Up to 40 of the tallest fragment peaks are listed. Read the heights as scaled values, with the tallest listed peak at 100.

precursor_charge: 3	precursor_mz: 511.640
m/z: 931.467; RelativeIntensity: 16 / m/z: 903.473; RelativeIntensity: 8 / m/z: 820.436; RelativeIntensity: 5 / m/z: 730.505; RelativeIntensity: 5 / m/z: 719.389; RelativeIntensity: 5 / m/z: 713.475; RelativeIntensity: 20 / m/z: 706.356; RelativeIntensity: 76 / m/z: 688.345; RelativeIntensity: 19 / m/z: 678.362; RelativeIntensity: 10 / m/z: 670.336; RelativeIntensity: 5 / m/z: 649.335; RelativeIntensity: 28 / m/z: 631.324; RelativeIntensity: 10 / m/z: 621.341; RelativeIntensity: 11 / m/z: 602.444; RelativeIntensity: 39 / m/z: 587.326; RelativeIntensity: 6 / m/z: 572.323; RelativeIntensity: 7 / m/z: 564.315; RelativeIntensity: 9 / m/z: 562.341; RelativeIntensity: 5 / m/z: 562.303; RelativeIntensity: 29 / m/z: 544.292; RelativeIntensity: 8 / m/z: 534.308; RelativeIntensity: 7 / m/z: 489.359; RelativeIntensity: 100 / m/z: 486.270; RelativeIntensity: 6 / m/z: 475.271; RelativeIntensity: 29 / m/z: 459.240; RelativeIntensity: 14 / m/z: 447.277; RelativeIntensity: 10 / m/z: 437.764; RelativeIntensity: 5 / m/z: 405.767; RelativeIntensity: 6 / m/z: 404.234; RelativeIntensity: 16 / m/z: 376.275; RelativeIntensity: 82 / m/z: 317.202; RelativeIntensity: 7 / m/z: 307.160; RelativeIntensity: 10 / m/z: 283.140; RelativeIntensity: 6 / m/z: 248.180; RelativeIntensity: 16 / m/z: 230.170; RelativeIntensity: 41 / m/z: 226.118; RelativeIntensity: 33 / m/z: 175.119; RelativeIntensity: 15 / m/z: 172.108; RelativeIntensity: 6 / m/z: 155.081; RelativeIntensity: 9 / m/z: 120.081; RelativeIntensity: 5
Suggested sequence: [+229.1629]-SSASSGPQILK[+229.1629], 0.99
Elemental formula: C61[13C]8H119N15[15N]2O21
Calculated monoisotopic mass: 1531.8976 Da
Matched intensity: 84%
Backbone bonds with an ion: 10 of 10
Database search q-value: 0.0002
Organism: Homo sapiens
Neutral mass: 1531.898 Da
Assigned peaks: 155.081 = int. GP, 226.118 = int. PQ, 230.170 = cleaved tag, 283.140 = int. GPQ, 317.202 = b1, 376.275 = y1, 404.234 = b2, 405.767 = y5-NH3++, 447.277 = a3, 475.271 = b3, 489.359 = y2, 534.308 = a4, 544.292 = b4-H2O, 562.303 = b4, 602.444 = y3, 621.341 = a5, 631.324 = b5-H2O, 649.335 = b5, 678.362 = a6, 688.345 = b6-H2O, 706.356 = b6, 713.475 = y4-NH3, 730.505 = y4, 903.473 = a8, 931.467 = b8

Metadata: Sample from Homo sapiens. Experimental condition: material: lung tissue; clinical group: never-smoker lung adenocarcinoma without EGFR or ALK alteration; extract: tryptic peptides, high-pH reversed-phase fraction, global proteome; fraction: 3. The sample was digested using trypsin. Instrument: Q Exactive; fragmentation: HCD.